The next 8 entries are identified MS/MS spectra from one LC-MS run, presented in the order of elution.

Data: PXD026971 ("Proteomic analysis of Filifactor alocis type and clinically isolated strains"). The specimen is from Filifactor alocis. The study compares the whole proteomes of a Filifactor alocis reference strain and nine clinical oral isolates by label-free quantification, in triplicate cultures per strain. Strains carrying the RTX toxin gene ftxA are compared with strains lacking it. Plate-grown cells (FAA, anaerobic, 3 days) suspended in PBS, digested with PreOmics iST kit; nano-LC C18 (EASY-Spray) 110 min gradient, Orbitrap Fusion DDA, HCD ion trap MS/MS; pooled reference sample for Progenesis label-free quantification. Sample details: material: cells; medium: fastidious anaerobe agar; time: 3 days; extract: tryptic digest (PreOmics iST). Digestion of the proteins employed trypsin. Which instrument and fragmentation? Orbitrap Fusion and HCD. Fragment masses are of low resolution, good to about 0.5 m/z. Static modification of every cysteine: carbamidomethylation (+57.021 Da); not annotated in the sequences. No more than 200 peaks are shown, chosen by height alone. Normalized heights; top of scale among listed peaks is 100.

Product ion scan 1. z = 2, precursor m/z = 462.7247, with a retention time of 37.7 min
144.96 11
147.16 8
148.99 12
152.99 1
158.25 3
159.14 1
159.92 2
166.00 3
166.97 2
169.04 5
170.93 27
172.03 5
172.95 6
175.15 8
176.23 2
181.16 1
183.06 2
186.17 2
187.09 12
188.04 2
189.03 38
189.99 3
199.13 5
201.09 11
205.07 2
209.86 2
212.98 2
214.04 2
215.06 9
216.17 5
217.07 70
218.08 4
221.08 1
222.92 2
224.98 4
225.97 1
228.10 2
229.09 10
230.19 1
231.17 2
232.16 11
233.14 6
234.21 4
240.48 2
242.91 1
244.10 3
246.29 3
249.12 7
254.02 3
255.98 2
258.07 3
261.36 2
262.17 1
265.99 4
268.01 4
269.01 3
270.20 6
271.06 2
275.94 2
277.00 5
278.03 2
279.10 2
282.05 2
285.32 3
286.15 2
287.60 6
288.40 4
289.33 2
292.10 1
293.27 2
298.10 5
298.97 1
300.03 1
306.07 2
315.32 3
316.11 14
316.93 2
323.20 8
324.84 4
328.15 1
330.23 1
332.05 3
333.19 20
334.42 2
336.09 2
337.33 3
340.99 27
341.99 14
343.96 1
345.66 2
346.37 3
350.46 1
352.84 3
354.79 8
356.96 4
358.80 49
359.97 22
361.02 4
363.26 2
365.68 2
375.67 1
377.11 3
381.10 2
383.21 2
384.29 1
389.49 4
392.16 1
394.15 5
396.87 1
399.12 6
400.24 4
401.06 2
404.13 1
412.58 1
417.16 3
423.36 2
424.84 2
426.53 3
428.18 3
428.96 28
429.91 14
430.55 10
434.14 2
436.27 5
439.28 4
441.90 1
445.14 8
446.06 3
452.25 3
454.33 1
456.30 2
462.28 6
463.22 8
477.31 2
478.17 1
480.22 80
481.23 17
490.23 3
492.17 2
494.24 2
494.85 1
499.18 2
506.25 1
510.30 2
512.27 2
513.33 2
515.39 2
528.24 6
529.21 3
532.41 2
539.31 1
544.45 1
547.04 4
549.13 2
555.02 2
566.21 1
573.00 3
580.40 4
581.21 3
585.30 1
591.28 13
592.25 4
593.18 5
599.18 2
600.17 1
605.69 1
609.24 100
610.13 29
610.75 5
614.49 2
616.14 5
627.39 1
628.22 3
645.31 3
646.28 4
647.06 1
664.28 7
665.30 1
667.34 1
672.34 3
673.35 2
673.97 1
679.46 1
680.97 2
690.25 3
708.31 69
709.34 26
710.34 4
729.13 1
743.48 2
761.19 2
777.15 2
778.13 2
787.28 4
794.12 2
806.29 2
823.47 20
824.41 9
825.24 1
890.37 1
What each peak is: [(175.15, "y1"), (232.16, "y2"), (333.19, "y3"), (480.22, "y4"), (609.24, "y5"), (708.31, "y6"), (823.47, "y7"), (217.07, "b2"), (316.11, "b3"), (445.14, "b4"), (215.06, "y2-NH3"), (591.28, "y5-H2O"), (199.13, "b2-H2O"), (298.10, "b3-H2O"), (189.03, "a2"), (446.06, "b4 13C"), (481.23, "y4 13C"), (610.13, "y5 13C"), (709.34, "y6 13C"), (824.41, "y7 13C")]
Candidate peptides: {"TDVEFTGR": 0.99}
Mass error: -0.0 ppm | Bonds covered: 7 of 7 | Taxon: Filifactor alocis | Neutral mass: 923.435 Da | Stretches of unproven order: none

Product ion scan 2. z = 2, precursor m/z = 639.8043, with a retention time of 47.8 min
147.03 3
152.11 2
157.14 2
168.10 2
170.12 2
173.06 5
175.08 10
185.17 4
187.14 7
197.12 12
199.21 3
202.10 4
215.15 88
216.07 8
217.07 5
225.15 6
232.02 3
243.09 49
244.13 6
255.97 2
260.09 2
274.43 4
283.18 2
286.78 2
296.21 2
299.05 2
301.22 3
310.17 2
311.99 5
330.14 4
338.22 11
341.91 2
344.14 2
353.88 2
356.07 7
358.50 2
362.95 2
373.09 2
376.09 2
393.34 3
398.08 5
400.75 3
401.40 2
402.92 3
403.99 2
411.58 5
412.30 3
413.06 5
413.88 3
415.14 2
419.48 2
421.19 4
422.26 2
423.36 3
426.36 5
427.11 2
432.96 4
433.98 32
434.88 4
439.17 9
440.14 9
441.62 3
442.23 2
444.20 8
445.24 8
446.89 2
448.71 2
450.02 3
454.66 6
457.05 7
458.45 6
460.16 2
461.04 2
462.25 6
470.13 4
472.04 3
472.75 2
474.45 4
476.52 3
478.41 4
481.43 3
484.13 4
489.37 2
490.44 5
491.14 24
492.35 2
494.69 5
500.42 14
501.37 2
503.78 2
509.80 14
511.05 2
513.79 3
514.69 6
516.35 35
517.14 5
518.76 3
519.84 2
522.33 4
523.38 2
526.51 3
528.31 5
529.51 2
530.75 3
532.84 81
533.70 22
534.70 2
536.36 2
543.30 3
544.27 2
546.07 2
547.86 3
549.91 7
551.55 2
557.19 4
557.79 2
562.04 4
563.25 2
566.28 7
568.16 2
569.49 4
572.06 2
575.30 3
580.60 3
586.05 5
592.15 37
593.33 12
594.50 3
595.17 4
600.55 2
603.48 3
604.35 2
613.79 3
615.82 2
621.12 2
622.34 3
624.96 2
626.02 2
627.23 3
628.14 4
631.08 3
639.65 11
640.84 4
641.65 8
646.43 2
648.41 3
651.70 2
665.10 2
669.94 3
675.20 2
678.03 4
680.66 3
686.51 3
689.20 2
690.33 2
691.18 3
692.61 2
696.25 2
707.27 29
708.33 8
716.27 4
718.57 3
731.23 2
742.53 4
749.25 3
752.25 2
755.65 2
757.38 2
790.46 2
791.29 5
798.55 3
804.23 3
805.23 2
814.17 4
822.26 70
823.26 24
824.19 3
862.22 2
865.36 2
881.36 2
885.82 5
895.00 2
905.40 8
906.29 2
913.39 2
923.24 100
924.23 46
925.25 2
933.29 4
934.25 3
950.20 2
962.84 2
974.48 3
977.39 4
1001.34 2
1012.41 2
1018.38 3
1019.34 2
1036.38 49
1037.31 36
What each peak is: [(175.08, "y1"), (433.98, "y3"), (491.14, "y4"), (592.15, "y5"), (707.27, "y6"), (822.26, "y7"), (923.24, "y8"), (1036.38, "y9"), (243.09, "b2"), (356.07, "b3"), (689.20, "y6-H2O"), (804.23, "y7-H2O"), (1018.38, "y9-H2O"), (509.80, "y9-H2O²⁺"), (338.22, "b3-H2O"), (439.17, "b4-H2O"), (215.15, "a2"), (434.88, "y3 13C"), (593.33, "y5 13C"), (708.33, "y6 13C"), (823.26, "y7 13C"), (924.23, "y8 13C"), (1037.31, "y9 13C")]
Candidate peptides: {"EILTDDTGCVR": 0.99}
Mass error: +1.5 ppm | Bonds covered: 8 of 10 | Taxon: Filifactor alocis | Neutral mass: 1277.594 Da | Stretches of unproven order: E1-I2, C9-V10

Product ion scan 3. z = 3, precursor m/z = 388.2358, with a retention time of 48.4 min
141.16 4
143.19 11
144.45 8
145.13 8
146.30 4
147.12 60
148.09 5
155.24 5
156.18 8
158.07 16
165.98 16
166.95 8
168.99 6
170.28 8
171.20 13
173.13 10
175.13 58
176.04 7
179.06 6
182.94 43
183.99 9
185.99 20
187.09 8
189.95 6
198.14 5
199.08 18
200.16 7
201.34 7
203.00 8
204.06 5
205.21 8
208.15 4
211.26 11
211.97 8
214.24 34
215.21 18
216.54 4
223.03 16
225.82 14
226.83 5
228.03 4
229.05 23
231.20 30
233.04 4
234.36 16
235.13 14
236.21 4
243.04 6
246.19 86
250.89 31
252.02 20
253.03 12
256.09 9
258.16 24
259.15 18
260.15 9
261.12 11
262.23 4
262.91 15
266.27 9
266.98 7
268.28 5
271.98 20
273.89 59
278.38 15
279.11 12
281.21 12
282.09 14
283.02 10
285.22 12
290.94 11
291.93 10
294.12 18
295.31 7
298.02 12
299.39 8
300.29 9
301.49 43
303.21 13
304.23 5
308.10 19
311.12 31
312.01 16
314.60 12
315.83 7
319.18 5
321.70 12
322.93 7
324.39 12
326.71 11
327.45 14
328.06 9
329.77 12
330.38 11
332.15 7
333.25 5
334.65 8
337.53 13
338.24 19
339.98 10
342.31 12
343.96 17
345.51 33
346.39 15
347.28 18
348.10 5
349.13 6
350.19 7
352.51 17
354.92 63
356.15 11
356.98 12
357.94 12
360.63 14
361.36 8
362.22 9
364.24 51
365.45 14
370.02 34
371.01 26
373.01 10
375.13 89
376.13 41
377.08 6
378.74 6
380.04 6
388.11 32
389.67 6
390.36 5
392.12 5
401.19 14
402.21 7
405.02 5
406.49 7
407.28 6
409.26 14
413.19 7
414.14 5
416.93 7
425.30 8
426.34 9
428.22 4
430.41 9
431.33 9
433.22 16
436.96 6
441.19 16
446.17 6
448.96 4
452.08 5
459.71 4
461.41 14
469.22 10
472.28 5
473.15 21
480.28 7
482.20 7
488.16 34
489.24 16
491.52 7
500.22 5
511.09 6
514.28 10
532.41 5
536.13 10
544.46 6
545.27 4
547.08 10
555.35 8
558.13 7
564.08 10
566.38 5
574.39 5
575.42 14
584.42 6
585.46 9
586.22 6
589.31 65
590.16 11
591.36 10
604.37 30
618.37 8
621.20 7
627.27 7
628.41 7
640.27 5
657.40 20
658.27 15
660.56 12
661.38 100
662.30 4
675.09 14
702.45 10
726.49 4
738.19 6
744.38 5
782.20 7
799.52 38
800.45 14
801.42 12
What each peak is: [(175.13, "y1"), (246.19, "y2"), (375.13, "y3"), (488.16, "y4"), (589.31, "y5"), (702.45, "y6"), (799.52, "y7"), (364.24, "b3"), (574.39, "b5"), (338.24, "b6²⁺"), (590.16, "y5 13C"), (800.45, "y7 13C")]
Candidate peptides: {"LIHPLTIEAR": 0.99}
Mass error: -1.2 ppm | Bonds covered: 7 of 9 | Taxon: Filifactor alocis | Neutral mass: 1161.686 Da | Stretches of unproven order: L1-H3

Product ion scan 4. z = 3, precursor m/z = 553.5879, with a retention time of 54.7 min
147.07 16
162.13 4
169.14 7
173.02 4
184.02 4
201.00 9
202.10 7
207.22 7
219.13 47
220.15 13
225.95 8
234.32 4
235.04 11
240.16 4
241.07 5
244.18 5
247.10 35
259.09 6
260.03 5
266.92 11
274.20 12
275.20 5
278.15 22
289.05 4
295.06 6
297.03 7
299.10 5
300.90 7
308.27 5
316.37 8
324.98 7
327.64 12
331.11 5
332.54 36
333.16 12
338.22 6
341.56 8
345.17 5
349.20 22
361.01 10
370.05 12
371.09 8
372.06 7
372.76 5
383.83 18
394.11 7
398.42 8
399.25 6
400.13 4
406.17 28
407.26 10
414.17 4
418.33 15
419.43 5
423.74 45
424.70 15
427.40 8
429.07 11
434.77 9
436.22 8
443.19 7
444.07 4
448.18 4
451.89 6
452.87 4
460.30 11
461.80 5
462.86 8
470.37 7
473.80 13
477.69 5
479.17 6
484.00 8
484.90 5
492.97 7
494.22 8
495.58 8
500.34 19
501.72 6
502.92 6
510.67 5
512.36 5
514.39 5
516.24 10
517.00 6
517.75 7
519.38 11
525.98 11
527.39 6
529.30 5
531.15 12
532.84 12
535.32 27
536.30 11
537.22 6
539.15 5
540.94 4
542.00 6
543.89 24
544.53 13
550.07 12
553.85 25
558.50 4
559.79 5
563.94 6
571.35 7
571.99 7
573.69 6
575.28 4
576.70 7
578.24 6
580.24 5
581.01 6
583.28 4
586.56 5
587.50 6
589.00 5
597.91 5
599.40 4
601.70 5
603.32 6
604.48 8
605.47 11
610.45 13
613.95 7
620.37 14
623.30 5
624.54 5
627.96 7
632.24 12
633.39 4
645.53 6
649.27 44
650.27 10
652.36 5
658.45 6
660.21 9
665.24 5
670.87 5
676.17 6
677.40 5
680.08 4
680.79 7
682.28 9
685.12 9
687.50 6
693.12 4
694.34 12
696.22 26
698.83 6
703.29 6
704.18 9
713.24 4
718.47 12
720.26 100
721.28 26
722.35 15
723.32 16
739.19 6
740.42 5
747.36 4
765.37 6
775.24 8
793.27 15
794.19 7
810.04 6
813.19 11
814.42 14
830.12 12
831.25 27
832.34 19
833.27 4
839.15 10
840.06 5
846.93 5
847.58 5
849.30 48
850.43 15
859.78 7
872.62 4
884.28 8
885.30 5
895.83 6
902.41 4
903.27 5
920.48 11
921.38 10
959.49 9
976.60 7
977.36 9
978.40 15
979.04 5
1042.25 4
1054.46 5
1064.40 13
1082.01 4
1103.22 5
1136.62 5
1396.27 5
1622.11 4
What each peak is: [(147.07, "y1"), (278.15, "y2"), (349.20, "y3"), (406.17, "y4"), (535.32, "y5"), (649.27, "y6"), (720.26, "y7"), (849.30, "y8"), (920.48, "y9"), (977.36, "y10"), (1064.40, "y11"), (532.84, "y11²⁺"), (247.10, "b2"), (394.11, "b3"), (682.28, "b6"), (331.11, "y3-H2O"), (632.24, "y6-NH3"), (703.29, "y7-NH3"), (578.24, "b5-NH3"), (665.24, "b6-NH3"), (219.13, "a2"), (407.26, "y4 13C"), (536.30, "y5 13C"), (650.27, "y6 13C"), (850.43, "y8 13C")]
Candidate peptides: {"VFFSNSGAEANEGAMK": 0.99}
Mass error: +0.8 ppm | Bonds covered: 13 of 15 | Taxon: Filifactor alocis | Neutral mass: 1657.742 Da | Stretches of unproven order: V1-F2, S4-N5

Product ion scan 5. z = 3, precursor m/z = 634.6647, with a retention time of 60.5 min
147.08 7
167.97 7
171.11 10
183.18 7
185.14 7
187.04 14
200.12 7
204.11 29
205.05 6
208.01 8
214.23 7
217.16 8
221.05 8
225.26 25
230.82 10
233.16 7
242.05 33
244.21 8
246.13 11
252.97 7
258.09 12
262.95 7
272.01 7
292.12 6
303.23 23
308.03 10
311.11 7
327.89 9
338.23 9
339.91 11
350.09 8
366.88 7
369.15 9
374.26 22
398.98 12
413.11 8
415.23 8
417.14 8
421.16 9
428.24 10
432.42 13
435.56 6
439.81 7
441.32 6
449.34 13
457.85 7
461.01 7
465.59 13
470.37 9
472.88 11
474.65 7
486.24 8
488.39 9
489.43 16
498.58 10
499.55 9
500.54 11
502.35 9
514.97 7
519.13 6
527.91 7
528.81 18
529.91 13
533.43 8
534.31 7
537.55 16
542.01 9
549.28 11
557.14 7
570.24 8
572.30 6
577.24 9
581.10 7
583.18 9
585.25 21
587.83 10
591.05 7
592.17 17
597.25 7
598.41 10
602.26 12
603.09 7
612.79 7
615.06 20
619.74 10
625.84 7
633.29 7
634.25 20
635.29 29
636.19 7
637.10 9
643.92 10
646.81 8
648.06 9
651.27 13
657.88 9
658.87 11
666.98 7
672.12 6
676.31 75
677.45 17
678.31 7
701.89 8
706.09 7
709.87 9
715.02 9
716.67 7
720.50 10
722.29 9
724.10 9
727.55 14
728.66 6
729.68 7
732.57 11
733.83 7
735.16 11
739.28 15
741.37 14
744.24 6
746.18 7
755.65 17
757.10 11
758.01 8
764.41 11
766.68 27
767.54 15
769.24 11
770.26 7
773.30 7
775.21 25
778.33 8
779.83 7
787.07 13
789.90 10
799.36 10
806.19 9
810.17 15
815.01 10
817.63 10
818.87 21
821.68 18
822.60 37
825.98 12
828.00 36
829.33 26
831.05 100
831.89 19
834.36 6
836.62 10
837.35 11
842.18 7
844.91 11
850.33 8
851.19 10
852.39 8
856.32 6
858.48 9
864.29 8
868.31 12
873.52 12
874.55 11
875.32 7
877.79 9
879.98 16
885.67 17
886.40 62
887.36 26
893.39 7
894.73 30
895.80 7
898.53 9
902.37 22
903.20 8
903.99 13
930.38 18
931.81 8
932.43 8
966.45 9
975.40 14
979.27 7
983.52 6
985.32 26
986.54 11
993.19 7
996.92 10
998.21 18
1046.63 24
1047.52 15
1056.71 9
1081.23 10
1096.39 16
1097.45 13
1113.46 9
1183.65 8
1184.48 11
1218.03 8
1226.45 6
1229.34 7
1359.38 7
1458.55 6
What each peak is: [(147.08, "y1"), (204.11, "y2"), (303.23, "y3"), (676.31, "y6"), (775.21, "y7"), (975.40, "y9"), (488.39, "y9²⁺"), (1046.63, "y10"), (1183.65, "y11"), (766.68, "y14²⁺"), (831.05, "y15²⁺"), (242.05, "b2"), (428.24, "b4"), (856.32, "b7"), (1226.45, "b11"), (415.23, "y4-NH3"), (886.40, "y16-H2O²⁺ or y16-NH3²⁺"), (677.45, "y6 13C"), (1047.52, "y10 13C")]
Candidate peptides: {"IQEGYQHATVVPFEVGK": 0.99}
Mass error: +2.1 ppm | Bonds covered: 11 of 16 | Taxon: Filifactor alocis | Neutral mass: 1900.972 Da | Stretches of unproven order: I1-Q2, Y5-Q6, T9-V10, P12-E14

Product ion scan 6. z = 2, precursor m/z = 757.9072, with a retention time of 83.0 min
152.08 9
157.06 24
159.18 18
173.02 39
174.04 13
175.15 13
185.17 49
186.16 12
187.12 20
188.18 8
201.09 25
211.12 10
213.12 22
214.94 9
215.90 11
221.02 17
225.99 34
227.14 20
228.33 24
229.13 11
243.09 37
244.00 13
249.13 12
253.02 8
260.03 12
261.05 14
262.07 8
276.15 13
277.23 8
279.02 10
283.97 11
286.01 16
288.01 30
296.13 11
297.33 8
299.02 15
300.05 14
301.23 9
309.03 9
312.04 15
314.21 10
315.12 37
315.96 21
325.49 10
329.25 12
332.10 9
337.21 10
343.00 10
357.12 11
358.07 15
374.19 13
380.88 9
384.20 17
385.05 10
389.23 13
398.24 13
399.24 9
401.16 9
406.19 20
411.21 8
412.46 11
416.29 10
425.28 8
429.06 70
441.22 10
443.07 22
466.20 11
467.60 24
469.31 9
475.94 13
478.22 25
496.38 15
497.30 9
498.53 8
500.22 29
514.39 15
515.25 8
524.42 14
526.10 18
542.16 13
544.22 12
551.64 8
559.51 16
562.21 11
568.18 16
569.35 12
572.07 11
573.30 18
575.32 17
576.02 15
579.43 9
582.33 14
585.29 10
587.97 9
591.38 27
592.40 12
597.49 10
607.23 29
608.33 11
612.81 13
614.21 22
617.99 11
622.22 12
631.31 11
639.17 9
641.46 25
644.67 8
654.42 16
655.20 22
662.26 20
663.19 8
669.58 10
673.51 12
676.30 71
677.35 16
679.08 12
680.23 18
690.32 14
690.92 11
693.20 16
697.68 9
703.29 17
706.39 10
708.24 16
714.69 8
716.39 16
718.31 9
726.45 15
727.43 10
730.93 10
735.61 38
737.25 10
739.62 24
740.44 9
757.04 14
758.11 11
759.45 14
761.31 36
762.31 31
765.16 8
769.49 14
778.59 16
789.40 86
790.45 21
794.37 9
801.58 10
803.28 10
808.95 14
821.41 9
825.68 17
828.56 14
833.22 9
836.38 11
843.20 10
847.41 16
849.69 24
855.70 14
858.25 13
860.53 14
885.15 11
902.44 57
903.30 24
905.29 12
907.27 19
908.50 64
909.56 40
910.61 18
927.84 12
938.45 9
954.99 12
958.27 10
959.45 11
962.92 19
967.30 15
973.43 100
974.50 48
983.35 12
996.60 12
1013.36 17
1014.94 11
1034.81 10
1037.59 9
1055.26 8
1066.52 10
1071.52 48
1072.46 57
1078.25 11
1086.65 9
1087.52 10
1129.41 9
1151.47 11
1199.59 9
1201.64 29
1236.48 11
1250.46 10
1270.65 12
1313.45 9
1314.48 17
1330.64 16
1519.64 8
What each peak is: [(575.32, "y5"), (676.30, "y6"), (789.40, "y7"), (902.44, "y8"), (973.43, "y9"), (1086.65, "y10"), (1201.64, "y11"), (1330.64, "y12"), (185.17, "b2"), (314.21, "b3"), (429.06, "b4"), (542.16, "b5"), (726.45, "b7"), (296.13, "b3-H2O"), (821.41, "b8-H2O"), (401.16, "a4"), (585.29, "a6"), (157.06, "a2 or y1-H2O"), (677.35, "y6 13C"), (790.45, "y7 13C"), (903.30, "y8 13C"), (974.50, "y9 13C")]
Candidate peptides: {"LAEDIALITDGDLR": 0.99}
Mass error: +0.7 ppm | Bonds covered: 8 of 13 | Taxon: Filifactor alocis | Neutral mass: 1513.800 Da | Stretches of unproven order: L1-A2, D10-R14

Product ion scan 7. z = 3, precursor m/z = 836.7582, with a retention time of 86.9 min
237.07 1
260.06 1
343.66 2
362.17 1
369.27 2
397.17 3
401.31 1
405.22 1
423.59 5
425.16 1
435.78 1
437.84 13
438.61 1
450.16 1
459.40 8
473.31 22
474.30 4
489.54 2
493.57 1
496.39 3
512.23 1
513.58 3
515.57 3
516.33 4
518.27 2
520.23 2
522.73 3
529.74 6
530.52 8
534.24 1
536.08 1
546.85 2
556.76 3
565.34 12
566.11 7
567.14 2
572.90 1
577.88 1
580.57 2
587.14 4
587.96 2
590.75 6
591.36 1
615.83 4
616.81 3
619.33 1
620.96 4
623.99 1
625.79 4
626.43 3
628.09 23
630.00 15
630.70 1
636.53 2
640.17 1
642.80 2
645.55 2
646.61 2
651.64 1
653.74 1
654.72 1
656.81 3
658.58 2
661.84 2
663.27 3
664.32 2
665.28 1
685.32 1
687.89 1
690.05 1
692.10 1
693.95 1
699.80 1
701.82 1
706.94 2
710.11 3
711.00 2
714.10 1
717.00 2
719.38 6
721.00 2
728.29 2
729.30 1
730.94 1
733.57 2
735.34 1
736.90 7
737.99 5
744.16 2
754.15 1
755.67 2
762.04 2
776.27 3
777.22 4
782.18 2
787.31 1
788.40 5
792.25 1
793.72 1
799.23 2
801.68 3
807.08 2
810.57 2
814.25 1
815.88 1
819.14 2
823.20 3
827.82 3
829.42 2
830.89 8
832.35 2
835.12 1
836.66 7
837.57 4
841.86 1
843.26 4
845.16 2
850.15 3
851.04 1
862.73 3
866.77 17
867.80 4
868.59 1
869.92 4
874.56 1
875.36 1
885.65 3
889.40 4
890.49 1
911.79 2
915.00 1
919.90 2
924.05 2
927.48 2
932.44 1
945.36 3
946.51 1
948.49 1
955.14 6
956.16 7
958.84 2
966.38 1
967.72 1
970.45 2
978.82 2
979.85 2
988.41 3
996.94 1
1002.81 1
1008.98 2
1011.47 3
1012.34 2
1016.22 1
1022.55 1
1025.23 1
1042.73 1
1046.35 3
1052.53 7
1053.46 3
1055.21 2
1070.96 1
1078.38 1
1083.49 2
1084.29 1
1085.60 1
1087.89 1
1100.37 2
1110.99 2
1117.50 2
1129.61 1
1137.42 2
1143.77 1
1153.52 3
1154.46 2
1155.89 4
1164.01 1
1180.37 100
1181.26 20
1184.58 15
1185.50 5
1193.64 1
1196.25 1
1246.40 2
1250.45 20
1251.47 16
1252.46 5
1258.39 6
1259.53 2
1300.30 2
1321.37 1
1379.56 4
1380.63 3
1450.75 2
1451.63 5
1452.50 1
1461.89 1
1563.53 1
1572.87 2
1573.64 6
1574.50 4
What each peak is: [(663.27, "y5"), (776.27, "y6"), (889.40, "y7"), (1153.52, "y9"), (1250.45, "y10"), (1379.56, "y11"), (437.84, "b9²⁺"), (945.36, "b10"), (473.31, "b10²⁺"), (529.74, "b11²⁺"), (565.34, "b12²⁺"), (1258.39, "b13"), (630.00, "b13²⁺"), (866.77, "b17²⁺"), (664.32, "y5 13C"), (890.49, "y7 13C"), (946.51, "b10 13C"), (1154.46, "y9 13C"), (1251.47, "y10 13C"), (1259.53, "b13 13C"), (1380.63, "y11 13C")]
Candidate peptides: {"SGDHVALGHALAEPTYLLEEMVR": 0.99}
Mass error: +2.0 ppm | Bonds covered: 9 of 22 | Taxon: Filifactor alocis | Neutral mass: 2507.253 Da | Stretches of unproven order: S1-H9, T15-Y16, E19-R23

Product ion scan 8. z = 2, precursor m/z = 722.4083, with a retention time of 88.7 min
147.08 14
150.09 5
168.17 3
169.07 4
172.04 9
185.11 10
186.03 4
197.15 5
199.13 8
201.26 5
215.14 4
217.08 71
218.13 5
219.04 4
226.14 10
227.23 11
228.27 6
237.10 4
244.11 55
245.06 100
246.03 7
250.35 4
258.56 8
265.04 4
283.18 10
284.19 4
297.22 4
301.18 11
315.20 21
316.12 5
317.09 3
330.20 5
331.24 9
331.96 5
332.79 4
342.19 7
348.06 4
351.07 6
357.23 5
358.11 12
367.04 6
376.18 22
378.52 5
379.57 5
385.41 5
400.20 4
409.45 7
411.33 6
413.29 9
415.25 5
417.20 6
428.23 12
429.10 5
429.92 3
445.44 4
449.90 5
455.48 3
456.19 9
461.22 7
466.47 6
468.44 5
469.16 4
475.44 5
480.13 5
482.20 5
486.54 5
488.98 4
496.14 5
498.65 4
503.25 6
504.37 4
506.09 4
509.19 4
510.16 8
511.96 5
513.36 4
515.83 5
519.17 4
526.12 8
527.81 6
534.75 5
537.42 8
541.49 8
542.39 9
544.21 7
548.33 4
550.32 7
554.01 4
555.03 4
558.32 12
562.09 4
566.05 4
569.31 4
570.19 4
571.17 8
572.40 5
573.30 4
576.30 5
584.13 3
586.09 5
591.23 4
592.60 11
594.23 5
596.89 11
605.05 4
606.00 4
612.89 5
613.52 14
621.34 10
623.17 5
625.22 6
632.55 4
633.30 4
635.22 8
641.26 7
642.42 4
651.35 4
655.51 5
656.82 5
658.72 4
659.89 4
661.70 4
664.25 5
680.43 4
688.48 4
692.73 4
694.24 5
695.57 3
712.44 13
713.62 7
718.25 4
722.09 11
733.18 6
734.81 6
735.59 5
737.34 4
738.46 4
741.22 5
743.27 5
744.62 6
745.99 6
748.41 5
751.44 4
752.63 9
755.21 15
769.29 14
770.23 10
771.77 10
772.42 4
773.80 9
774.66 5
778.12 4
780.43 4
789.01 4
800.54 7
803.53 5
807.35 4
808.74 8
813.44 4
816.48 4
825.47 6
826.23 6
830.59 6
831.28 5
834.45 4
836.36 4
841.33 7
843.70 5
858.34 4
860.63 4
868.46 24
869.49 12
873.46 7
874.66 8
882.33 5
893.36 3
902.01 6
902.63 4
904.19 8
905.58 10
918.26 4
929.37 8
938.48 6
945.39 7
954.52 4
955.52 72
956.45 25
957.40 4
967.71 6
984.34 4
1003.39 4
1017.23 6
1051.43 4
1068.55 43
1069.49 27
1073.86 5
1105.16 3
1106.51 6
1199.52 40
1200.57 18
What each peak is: [(147.08, "y1"), (244.11, "y2"), (315.20, "y3"), (428.23, "y4"), (769.29, "y7"), (868.46, "y8"), (955.52, "y9"), (1068.55, "y10"), (1199.52, "y11"), (245.06, "b2"), (376.18, "b3"), (576.30, "b5"), (226.14, "y2-H2O"), (358.11, "b3-H2O"), (558.32, "b5-H2O"), (217.08, "a2"), (461.22, "a4"), (869.49, "y8 13C"), (956.45, "y9 13C"), (1069.49, "y10 13C")]
Candidate peptides: {"MLMLSVNNILAPK": 0.99}
Mass error: +2.2 ppm | Bonds covered: 9 of 12 | Taxon: Filifactor alocis | Neutral mass: 1442.802 Da | Stretches of unproven order: M1-L2, N7-I9